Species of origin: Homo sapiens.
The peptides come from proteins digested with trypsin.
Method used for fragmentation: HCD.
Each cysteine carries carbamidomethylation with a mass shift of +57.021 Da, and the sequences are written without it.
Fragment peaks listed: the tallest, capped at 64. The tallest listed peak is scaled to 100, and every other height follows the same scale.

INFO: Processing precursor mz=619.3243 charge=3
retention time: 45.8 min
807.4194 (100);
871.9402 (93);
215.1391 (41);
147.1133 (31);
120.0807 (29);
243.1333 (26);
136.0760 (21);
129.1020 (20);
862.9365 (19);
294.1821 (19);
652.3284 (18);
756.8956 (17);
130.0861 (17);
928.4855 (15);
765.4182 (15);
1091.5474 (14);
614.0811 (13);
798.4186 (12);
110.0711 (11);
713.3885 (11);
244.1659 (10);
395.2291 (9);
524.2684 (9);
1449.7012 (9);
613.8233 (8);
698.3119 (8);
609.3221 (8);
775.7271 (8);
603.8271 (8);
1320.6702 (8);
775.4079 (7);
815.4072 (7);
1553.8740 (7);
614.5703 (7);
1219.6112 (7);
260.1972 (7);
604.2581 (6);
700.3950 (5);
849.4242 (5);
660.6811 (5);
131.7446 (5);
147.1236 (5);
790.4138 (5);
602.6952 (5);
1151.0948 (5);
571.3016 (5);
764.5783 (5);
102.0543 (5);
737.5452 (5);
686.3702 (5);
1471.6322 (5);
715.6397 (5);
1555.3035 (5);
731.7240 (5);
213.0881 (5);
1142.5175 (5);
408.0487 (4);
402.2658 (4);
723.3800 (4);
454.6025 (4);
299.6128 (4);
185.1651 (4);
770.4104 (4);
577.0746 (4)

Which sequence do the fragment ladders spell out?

The precursor appears at m/z 619.3243 with charge 3+; its neutral mass is 1854.951 Da.

y ladder as read from the C-terminus, with water plus a proton (19.018) as the base:
y1 147.1133: +128.0955 = K
y2 294.1821: +147.0688 = F
y3 395.2291: +101.0470 = T
y4 524.2684: +129.0393 = E
y5 652.3284: +128.0600 = Q
y6 765.4182: +113.0898 = L/I
Step from the last y ion to MH+: 1090.54 = a gap that this step does not resolve

Take a proton (1.007) as the start and read the b series from the N-terminus:
b2 243.1333: +242.1260 = a gap that may be E + L/I, or K + N (this step gives no order)
b 686.3702: +443.2369 = a gap that this step does not resolve
b 815.4072: +129.0370 = E
b 928.4855: +113.0783 = L/I
b 1091.5474: +163.0619 = Y

Combined: {242.1260}{443.2369}ELYLQETFK. These steps give only the mass of each gap. L = Leu or Ile.

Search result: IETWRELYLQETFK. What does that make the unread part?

Gap 242.1260 -> IE (242.127)
Gap 443.2369 -> TWR (443.228)
The peptide's calculated mass is 1854.952 Da.

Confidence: very strong
Annotation: 102.05: immonium E; 120.08: immonium F; 129.10: y1-H2O; 130.09: y1-NH3; 136.08: immonium Y; 147.11: y1; 215.14: a2; 243.13: b2; 294.18: y2; 395.23: y3; 524.27: y4; 652.33: y5; 686.37: b5; 756.90: y11++; 765.42: y6; 798.42: y12-H2O++; 807.42: y12++; 815.41: b6; 862.94: y13-H2O++; 871.94: y13++; 928.49: b7; 1091.55: b8